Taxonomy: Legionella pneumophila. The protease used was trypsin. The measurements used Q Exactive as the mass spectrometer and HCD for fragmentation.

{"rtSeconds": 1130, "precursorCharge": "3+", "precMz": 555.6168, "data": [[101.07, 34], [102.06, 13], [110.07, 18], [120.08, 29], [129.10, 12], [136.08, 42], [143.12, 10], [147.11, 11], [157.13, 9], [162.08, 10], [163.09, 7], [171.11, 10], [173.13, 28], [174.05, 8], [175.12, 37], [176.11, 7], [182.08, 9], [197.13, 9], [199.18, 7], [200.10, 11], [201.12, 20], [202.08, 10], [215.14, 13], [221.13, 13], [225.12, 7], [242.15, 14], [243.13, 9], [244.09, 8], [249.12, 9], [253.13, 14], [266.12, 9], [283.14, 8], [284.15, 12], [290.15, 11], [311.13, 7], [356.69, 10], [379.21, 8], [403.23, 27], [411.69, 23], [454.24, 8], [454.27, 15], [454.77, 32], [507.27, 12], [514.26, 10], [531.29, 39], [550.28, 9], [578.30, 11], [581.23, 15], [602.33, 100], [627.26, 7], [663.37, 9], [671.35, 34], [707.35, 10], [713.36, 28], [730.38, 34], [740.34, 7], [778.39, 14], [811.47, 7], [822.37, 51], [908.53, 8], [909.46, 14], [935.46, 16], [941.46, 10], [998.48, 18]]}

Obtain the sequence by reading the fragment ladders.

The precursor has m/z 555.6168 and charge 3+, which gives a neutral mass of 1663.829 Da.

y series read C-terminus first; origin at water plus a proton (19.018):
y1 175.12: +156.10 = R
y2 290.15: +115.03 = maybe D
y3 403.23: +113.08 = L/I
y4 531.29: +128.06 = Q
y5 602.33: +71.04 = A
y6 730.38: +128.05 = Q
Whole peptide (MH+) minus the last y ion: 934.46 = a gap, left open

b fragments, read from the N-terminus, starting with one proton (1.007):
b2 242.15: +241.14 = a gap, perhaps L/I + Q
b3 379.21: +137.06 = H
b4 507.27: +128.06 = Q
b5 578.30: +71.03 = A
b6 707.35: +129.05 = E
b7 822.37: +115.02 = D
b8 935.46: +113.09 = L/I

The steps fix [gap 241.14]HQAEDLQAQL[gap 115.03]R, where a mass stands for residues that they leave open. Mass does not tell L from I, so L stands for either.

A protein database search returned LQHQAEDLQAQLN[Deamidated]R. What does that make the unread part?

LQ weighs 241.143, for the gap of 241.14.
N[Deamidated] weighs 115.027, for the gap of 115.03.
Peptide mass: 1663.828 Da (calculated).

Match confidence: high
Fragment matches:
175.12 y1
290.15 y2
403.23 y3
531.29 y4
602.33 y5
730.38 y6
242.15 b2
379.21 b3
507.27 b4
578.30 b5
707.35 b6
822.37 b7
411.69 b7^2+
935.46 b8
514.26 y4-NH3
713.36 y6-NH3
225.12 b2-NH3
200.10 internal-QA
266.12 internal-QH
101.07 imm Q
102.06 imm E
110.07 imm H